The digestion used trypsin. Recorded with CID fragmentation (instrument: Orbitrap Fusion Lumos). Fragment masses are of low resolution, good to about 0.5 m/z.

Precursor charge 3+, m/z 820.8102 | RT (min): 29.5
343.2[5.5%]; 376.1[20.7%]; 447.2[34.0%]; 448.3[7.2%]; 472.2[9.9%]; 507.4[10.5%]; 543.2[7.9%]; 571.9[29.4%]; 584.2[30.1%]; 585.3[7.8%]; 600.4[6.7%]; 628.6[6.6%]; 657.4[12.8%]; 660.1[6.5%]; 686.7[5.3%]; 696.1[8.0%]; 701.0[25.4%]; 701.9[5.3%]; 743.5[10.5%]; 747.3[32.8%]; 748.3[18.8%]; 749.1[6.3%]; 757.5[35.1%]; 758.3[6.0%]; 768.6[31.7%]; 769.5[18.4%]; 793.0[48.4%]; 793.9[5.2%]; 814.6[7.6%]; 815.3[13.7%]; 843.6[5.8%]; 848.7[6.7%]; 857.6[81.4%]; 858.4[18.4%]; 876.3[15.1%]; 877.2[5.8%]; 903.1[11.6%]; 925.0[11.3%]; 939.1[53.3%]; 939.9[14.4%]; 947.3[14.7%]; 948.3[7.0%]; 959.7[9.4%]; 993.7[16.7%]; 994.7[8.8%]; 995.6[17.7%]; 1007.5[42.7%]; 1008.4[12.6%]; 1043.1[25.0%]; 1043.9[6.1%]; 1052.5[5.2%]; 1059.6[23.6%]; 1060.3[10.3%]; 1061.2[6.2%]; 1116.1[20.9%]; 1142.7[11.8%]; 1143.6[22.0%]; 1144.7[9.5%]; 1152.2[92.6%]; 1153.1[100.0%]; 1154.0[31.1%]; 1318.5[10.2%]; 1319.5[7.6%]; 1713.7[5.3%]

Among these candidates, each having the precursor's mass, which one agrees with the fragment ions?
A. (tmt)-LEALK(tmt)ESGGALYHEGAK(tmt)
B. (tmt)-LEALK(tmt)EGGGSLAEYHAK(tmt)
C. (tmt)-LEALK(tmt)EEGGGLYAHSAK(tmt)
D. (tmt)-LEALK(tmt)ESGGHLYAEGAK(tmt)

Final answer: B, (tmt)-LEALK(tmt)EGGGSLAEYHAK(tmt).

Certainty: very strong, 99%
Annotated peaks: 376.1 [y1], 447.2 [y2], 584.2 [y3], 747.3 [y4], 876.3 [y5], 947.3 [y6], 1318.5 [y11], 903.1 [y13^2], 959.7 [y14^2], 1059.6 [y16^2], 343.2 [b1], 472.2 [b2], 543.2 [b3], 507.4 [b5^2], 1142.7 [b6], 571.9 [b6^2], 600.4 [b7^2], 657.4 [b9^2], 701.0 [b10^2], 757.5 [b11^2], 793.0 [b12^2], 857.6 [b13^2], 939.1 [b14^2], 1007.5 [b15^2], 1043.1 [b16^2], 995.6 [b5-H2O], 448.3 [y2+i], 585.3 [y3+i], 748.3 [y4+i], 877.2 [y5+i], 948.3 [y6+i], 1319.5 [y11+i]